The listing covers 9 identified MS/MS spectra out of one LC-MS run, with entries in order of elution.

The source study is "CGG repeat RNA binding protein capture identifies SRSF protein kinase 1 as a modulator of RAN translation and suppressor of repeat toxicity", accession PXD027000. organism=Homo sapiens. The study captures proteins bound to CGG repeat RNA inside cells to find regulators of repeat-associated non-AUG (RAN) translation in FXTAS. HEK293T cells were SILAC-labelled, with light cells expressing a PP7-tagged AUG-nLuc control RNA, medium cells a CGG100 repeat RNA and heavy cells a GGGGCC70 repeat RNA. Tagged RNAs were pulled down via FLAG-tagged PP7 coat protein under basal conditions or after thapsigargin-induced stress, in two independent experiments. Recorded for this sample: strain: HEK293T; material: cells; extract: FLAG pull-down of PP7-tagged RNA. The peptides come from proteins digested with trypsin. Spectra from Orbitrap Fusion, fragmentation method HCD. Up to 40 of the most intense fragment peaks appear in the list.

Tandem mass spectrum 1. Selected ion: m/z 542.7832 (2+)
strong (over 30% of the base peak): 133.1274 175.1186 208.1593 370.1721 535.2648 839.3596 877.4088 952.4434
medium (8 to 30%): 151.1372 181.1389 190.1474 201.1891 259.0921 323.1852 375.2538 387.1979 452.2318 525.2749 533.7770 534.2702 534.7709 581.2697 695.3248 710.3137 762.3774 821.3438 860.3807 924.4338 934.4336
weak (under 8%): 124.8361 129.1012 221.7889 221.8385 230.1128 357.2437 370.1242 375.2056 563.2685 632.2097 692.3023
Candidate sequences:
  K(+4.03)LEEEEDGK(+4.03) | confident
Calculated mass: 1083.5535 Da | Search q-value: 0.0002
Peaks accounted for: 133.1274 -> y(1)-H2O | 151.1372 -> y(1) | 190.1474 -> y(2)-H2O | 208.1593 -> y(2) | 259.0921 -> internal-EE | 323.1852 -> y(3) | 357.2437 -> b(3)-H2O | 375.2538 -> b(3) | 452.2318 -> y(4) | 533.7770 -> parent-H2O++ | 534.2702 -> parent-NH3++ | 563.2685 -> y(5)-H2O | 581.2697 -> y(5) | 692.3023 -> y(6)-H2O | 710.3137 -> y(6) | 762.3774 -> b(6) | 821.3438 -> y(7)-H2O | 839.3596 -> y(7) | 860.3807 -> b(7)-NH3 | 877.4088 -> b(7) | 934.4336 -> b(8) | 952.4434 -> y(8)

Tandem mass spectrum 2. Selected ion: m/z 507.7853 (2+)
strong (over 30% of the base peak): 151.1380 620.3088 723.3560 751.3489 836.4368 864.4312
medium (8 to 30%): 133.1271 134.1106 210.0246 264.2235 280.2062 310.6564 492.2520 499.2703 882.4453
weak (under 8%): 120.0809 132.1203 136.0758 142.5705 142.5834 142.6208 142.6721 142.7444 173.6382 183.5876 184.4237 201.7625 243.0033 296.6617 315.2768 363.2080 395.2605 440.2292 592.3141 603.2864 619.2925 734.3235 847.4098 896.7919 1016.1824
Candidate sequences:
  R(+6.02)AEEQMLK(+4.03) | confident
Calculated mass: 1013.5573 Da | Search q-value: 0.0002
Peaks accounted for: 133.1271 -> y(1)-H2O | 134.1106 -> y(1)-NH3 | 151.1380 -> y(1) | 264.2235 -> y(2) | 310.6564 -> b(5)++ | 363.2080 -> b(3) | 395.2605 -> y(3) | 492.2520 -> b(4) | 499.2703 -> parent-NH3++ | 592.3141 -> a(5) | 603.2864 -> b(5)-NH3 | 620.3088 -> b(5) | 723.3560 -> a(6) | 734.3235 -> b(6)-NH3 | 751.3489 -> b(6) | 836.4368 -> a(7) | 847.4098 -> b(7)-NH3 | 864.4312 -> b(7)

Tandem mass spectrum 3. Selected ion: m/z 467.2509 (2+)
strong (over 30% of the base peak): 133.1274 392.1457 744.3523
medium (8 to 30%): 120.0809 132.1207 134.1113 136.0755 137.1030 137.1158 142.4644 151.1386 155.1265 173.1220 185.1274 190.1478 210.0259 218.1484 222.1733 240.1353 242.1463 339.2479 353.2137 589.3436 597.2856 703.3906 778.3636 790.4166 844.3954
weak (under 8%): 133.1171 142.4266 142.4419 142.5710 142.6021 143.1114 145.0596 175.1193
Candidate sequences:
  GK(+4.03)FEDMAK(+4.03) | confident
Calculated mass: 932.4877 Da | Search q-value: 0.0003
Peaks accounted for: 120.0809 -> immonium F | 133.1274 -> y(1)-H2O | 134.1113 -> y(1)-NH3 | 151.1386 -> y(1) | 173.1220 -> b(2)-NH3 | 190.1478 -> b(2) | 222.1733 -> y(2) | 353.2137 -> y(3) | 392.1457 -> internal-FED | 597.2856 -> y(5) | 744.3523 -> y(6)

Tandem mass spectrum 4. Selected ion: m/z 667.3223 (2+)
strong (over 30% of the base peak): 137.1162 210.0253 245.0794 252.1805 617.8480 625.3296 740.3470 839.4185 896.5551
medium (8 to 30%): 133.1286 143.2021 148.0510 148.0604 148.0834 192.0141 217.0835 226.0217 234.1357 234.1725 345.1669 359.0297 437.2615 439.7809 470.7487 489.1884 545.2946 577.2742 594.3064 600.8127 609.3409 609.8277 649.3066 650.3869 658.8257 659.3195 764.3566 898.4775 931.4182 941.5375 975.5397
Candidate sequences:
  DENK(+8.01)VDGMNAPK(+8.01) | confident
Calculated mass: 1332.6315 Da | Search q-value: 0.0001
Peaks accounted for: 137.1162 -> y(1)-H2O | 217.0835 -> a(2) | 234.1725 -> y(2)-H2O | 245.0794 -> b(2) | 252.1805 -> y(2) | 437.2615 -> y(4) | 545.2946 -> y(10)++ | 577.2742 -> b(5)-NH3 | 594.3064 -> b(5) | 600.8127 -> y(11)-H2O++ | 609.8277 -> y(11)++ | 625.3296 -> y(6) | 658.8257 -> parent-NH3++ | 740.3470 -> y(7) | 839.4185 -> y(8) | 975.5397 -> y(9)

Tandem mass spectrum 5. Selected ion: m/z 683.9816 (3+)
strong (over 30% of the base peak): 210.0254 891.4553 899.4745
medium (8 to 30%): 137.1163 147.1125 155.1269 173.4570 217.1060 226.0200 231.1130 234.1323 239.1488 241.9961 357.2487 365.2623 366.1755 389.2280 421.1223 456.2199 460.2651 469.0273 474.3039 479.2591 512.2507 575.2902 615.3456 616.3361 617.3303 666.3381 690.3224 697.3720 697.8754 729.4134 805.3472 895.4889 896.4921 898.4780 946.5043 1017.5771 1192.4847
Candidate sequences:
  NK(+8.01)PGPNIESGNEDDDASFK(+8.01) | confident
Calculated mass: 2048.9258 Da | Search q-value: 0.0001
Peaks accounted for: 137.1163 -> y(1)-H2O | 155.1269 -> y(1) | 234.1323 -> b(2)-NH3 | 366.1755 -> internal-PGPN | 389.2280 -> y(3) | 460.2651 -> y(4) | 479.2591 -> internal-PGPNI | 575.2902 -> y(5) | 616.3361 -> b(6) | 690.3224 -> y(6) | 729.4134 -> b(7) | 805.3472 -> y(7) | 1192.4847 -> y(11)

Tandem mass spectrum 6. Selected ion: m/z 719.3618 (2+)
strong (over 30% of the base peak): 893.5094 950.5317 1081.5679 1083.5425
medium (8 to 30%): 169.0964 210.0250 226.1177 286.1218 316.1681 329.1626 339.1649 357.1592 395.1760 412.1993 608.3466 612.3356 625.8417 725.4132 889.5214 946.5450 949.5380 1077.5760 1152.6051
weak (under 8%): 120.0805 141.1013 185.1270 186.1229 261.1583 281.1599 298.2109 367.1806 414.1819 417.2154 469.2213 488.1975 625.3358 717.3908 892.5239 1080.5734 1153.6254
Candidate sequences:
  MGPAMGPALGAGIER(+10.01) | confident
Calculated mass: 1436.7144 Da | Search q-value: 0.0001
Peaks accounted for: 141.1013 -> internal-PA-CO | 169.0964 -> internal-PA | 185.1270 -> y(1) | 226.1177 -> internal-GPA | 286.1218 -> b(3) | 329.1626 -> a(4) | 357.1592 -> b(4) | 488.1975 -> b(5) | 612.3356 -> y(6) | 625.3358 -> y(13)++ | 725.4132 -> y(7) | 893.5094 -> y(9) | 950.5317 -> y(10) | 1081.5679 -> y(11) | 1152.6051 -> y(12)

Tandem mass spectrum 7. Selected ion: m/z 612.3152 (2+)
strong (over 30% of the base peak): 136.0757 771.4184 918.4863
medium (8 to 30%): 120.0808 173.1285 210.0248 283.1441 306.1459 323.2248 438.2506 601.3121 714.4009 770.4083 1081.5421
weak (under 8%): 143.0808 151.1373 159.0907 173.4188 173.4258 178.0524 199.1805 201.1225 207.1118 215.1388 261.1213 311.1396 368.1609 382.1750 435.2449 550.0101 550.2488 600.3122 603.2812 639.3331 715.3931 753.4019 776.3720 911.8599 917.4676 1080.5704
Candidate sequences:
  AAYFGIYDTAK(+4.03) | confident
Calculated mass: 1222.6172 Da | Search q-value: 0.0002
Peaks accounted for: 120.0808 -> immonium F | 136.0757 -> immonium Y | 143.0808 -> b(2) | 151.1373 -> y(1) | 283.1441 -> internal-YF-CO | 306.1459 -> b(3) | 311.1396 -> internal-YF | 323.2248 -> y(3) | 368.1609 -> internal-YFG | 382.1750 -> internal-AYF | 438.2506 -> y(4) | 601.3121 -> y(5) | 714.4009 -> y(6) | 753.4019 -> y(7)-H2O | 771.4184 -> y(7) | 918.4863 -> y(8) | 1081.5421 -> y(9)

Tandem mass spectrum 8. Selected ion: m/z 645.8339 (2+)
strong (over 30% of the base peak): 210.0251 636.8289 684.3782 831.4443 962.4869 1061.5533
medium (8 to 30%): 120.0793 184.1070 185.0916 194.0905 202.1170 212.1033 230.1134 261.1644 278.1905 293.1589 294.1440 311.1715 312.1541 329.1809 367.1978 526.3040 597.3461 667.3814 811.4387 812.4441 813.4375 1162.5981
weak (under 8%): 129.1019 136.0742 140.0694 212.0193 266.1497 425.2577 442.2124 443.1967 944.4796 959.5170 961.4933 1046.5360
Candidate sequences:
  QTVMFSATFPR(+6.02) | confident
Calculated mass: 1289.6534 Da | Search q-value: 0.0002
Peaks accounted for: 120.0793 -> immonium F | 202.1170 -> a(2) | 212.1033 -> b(2)-H2O | 230.1134 -> b(2) | 261.1644 -> y(2)-NH3 | 278.1905 -> y(2) | 311.1715 -> b(3)-H2O | 312.1541 -> b(3)-NH3 | 329.1809 -> b(3) | 425.2577 -> y(3) | 442.2124 -> b(4)-H2O | 443.1967 -> b(4)-NH3 | 526.3040 -> y(4) | 597.3461 -> y(5) | 636.8289 -> parent-H2O++ | 684.3782 -> y(6) | 813.4375 -> y(7)-H2O | 831.4443 -> y(7) | 944.4796 -> y(8)-H2O | 962.4869 -> y(8) | 1061.5533 -> y(9) | 1162.5981 -> y(10)

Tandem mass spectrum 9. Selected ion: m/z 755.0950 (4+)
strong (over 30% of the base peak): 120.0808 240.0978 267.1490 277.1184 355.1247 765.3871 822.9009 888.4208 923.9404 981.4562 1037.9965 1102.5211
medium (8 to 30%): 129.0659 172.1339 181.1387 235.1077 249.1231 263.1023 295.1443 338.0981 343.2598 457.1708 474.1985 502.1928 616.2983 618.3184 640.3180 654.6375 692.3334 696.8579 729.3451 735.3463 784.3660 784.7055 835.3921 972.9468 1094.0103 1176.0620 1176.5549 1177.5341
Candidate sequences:
  EQDFFFELDAMDHLQSFIADC(+57.02)DR(+6.02)R(+6.02) | confident
Calculated mass: 3016.3523 Da | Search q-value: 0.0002
Peaks accounted for: 120.0808 -> immonium F | 172.1339 -> y(2)++ | 181.1387 -> y(1) | 235.1077 -> internal-SF | 240.0978 -> b(2)-H2O | 249.1231 -> internal-FE-CO | 263.1023 -> internal-DF | 267.1490 -> internal-FF-CO | 277.1184 -> internal-FE | 295.1443 -> internal-FF | 343.2598 -> y(2) | 355.1247 -> b(3)-H2O | 502.1928 -> b(4)-H2O | 616.2983 -> y(15)+++ | 618.3184 -> y(4) | 640.3180 -> y(10)++ | 654.6375 -> y(16)+++ | 692.3334 -> y(17)+++ | 696.8579 -> y(11)++ | 735.3463 -> y(18)+++ | 765.3871 -> y(12)++ | 784.3660 -> y(19)+++ | 784.7055 -> y(19)+++ M+1 | 822.9009 -> y(13)++ | 888.4208 -> y(14)++ | 923.9404 -> y(15)++ | 972.9468 -> y(16)-NH3++ | 981.4562 -> y(16)++ | 1037.9965 -> y(17)++ | 1094.0103 -> y(18)-NH3++ | 1102.5211 -> y(18)++ | 1176.0620 -> y(19)++ | 1176.5549 -> y(19)++ M+1